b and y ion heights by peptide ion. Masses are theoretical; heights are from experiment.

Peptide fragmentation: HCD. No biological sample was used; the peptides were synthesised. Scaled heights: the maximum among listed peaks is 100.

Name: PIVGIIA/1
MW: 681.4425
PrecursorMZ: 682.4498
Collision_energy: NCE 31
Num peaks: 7
203.1390 12 y2
211.1441 65 b2
310.2125 37 b3
367.2340 100 b4
472.3130 7 y5
480.3181 81 b5
593.4021 22 b6

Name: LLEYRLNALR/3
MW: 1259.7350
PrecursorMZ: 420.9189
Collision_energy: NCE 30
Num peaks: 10
175.1190 11 y1
227.1754 6 b2
359.2401 2 y3
371.7378 2 y6++
453.2694 44 y7++
473.2831 4 y4
517.7907 100 y8++
574.3328 70 y9++
586.3671 5 y5
973.5466 2 b8

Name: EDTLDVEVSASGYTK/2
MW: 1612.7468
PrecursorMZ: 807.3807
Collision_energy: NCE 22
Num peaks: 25
147.1128 4 y1
245.0768 9 b2
248.1605 11 y2
346.1245 26 b3
411.2238 5 y3
459.2086 8 b4
468.2453 11 y4
555.2773 17 y5
574.2355 24 b5
626.3144 20 y6
634.8221 2 y12++
673.3039 23 b6
685.3459 4 y13++
713.3464 70 y7
802.3465 15 b7
812.4149 51 y8
901.4149 12 b8
941.4575 100 y9
988.4470 4 b9
1040.5259 40 y10
1059.4840 1 b10
1146.5161 2 b11
1155.5529 66 y11
1268.6368 14 y12
1369.6846 5 y13

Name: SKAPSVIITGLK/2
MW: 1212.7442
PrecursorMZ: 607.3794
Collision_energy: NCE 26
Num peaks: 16
147.1128 2 y1
216.1343 45 b2
287.1714 34 b3
317.2183 1 y3
418.2660 3 y4
464.2973 11 y9++
499.8159 8 y10++
531.3501 3 y5
563.8633 4 y11++
570.3246 1 b6
644.4341 5 y6
743.5026 2 y7
830.5346 5 y8
927.5873 100 y9
998.6245 61 y10
1067.6459 1 b11

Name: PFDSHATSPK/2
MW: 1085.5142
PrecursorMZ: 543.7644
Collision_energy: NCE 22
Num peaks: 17
147.1128 8 y1
244.1656 27 y2
245.1284 40 b2
331.1976 8 y3
360.1554 24 b3
421.7038 7 y8++
432.2453 9 y4
495.2380 32 y9++
503.2824 17 y5
584.2463 10 b5
640.3413 10 y6
655.2834 7 b6
727.3734 28 y7
756.3311 9 b7
842.4003 100 y8
843.3632 31 b8
989.4687 52 y9

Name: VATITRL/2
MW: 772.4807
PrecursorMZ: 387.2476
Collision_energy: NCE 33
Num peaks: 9
132.1019 4 y1
171.1128 26 b2
272.1605 5 b3
288.2030 3 y2
321.7003 1 b6++
389.2507 48 y3
502.3347 29 y4
603.3824 100 y5
674.4196 65 y6

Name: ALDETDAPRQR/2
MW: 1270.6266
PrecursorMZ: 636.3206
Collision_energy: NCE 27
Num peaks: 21
175.1190 8 y1
185.1284 4 b2
300.1554 4 b3
303.1775 4 y2
314.1879 100 y5++
371.7014 3 y6++
422.2252 14 y7++
429.1980 4 b4
486.7465 60 y8++
530.2457 3 b5
544.2599 9 y9++
556.3314 5 y4
600.8020 3 y10++
627.3685 41 y5
645.2726 24 b6
716.3098 2 b7
742.3954 2 y6
843.4431 1 y7
969.4636 3 b9
1087.5127 1 y9
1097.5222 5 b10

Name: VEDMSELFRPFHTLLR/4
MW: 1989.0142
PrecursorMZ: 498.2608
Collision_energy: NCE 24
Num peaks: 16
229.1183 30 b2
344.1452 5 b3
433.9277 2 y10+++
476.9419 2 y11+++
502.3347 8 y4
505.9525 16 y12+++
520.3116 5 y8++
549.6327 18 y13+++
587.9750 100 y14+++
593.8458 23 y9++
630.9892 36 y15+++
650.3879 18 y10++
714.9092 22 y11++
758.4252 57 y12++
823.9454 7 y13++
883.5148 3 y7